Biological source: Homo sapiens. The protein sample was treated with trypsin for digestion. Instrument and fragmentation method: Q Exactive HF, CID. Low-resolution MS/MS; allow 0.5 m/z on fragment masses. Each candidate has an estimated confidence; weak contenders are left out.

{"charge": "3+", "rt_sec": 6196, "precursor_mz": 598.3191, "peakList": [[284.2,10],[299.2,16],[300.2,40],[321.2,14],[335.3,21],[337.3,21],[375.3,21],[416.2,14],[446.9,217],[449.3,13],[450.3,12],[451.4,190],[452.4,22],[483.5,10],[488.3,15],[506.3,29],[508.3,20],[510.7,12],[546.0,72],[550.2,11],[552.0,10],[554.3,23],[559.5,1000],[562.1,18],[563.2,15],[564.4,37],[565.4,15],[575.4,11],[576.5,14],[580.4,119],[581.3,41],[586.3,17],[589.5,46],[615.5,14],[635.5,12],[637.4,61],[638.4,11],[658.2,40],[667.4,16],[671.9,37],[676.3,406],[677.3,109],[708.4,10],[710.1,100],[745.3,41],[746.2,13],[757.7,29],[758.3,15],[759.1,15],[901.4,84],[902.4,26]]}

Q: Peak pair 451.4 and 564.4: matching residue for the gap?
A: The distance between the peaks is 113.0, which fits the residue mass of leucine or isoleucine (L/I), 113.1.

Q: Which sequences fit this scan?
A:
1. TC(cam)LPGFPGAPC(cam)AIK(tmtpro) [99%]

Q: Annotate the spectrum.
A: y1 at 451.4, y2 at 564.4, y5++ at 446.9, y8++ at 559.5, y11++ at 710.1, b3 at 375.3, b6 at 676.3, b9 at 901.4, b13++ at 671.9, b6-H2O at 658.2, y1 iso1 at 452.4, y2 iso1 at 565.4, b6 iso1 at 677.3, b9 iso1 at 902.4

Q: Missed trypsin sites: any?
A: Missed cleavages: none.